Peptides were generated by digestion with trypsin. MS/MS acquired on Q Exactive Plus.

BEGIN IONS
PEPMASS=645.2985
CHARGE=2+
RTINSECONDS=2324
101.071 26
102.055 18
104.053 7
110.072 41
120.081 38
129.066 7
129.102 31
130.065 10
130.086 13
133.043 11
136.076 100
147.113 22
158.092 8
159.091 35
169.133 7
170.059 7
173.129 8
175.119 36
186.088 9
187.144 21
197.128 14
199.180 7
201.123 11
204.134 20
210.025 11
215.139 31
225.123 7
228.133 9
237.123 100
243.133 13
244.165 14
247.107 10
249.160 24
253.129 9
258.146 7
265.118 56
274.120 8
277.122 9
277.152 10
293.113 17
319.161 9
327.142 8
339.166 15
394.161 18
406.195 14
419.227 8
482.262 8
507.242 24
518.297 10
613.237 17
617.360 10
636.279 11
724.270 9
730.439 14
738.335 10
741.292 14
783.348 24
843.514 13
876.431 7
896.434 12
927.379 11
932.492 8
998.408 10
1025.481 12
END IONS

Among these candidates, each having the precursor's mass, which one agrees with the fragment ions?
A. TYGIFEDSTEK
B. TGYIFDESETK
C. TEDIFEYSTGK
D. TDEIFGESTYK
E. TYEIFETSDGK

E

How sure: confident, 99%
Explained peaks:
102.055  imm(E)
120.081  imm(F)
129.102  y1-H2O
130.086  y1-NH3
136.076  imm(Y)
147.113  y1
204.134  y2
215.139  int EI-CO
225.123  int EI-H2O
237.123  a2
243.133  int EI
247.107  b2-H2O
265.118  b2
293.113  int YE
319.161  y3
394.161  b3
406.195  y4
507.242  b4
636.279  y6
783.348  b6
896.434  y8
1025.481  y9